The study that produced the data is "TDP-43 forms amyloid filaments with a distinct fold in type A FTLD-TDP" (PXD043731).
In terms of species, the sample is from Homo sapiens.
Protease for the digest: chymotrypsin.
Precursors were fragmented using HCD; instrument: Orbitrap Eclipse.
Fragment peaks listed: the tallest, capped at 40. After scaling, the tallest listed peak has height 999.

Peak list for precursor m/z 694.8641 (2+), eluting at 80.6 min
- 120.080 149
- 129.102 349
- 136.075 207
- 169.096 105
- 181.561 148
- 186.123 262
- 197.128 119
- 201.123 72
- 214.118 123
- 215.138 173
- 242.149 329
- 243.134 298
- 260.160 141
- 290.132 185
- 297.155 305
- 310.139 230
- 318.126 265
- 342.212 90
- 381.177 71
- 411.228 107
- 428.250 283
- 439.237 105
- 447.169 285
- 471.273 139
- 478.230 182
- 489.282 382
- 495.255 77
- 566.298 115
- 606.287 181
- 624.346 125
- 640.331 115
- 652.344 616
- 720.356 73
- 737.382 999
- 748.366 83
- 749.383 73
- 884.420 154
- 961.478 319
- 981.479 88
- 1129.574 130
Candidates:
1) NVKFYPPDPAQL, probability 0.99
Modified residues: none
Mass error: +0.0 ppm
Share of listed intensity explained: 74%
Cleavages seen: 7 of 11
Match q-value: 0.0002
Precursor neutral mass: 1387.714 Da
Order not fixed by the main ion series: N1-V2, P7-D8, P9-A10, Q11-L12
Peak identities: 120.080 (immonium F); 136.075 (immonium Y); 169.096 (PA internal); 186.123 (a2+); 214.118 (b2+); 242.149 (y2-H2O+); 243.134 (y2-NH3+); 260.160 (y2+); 297.155 (PAQ internal); 310.139 (PPD internal); 342.212 (b3+); 381.177 (PDPA internal); 411.228 (y4-NH3+); 428.250 (y4+); 439.237 (KFY internal); 471.273 (b4-H2O+); 478.230 (PPDPA internal); 489.282 (b4+); 606.287 (PPDPAQ internal); 624.346 (a5+); 640.331 (y6+); 652.344 (b5+); 720.356 (y7-NH3+); 737.382 (y7+); 961.478 (b8+); 1129.574 (b10+)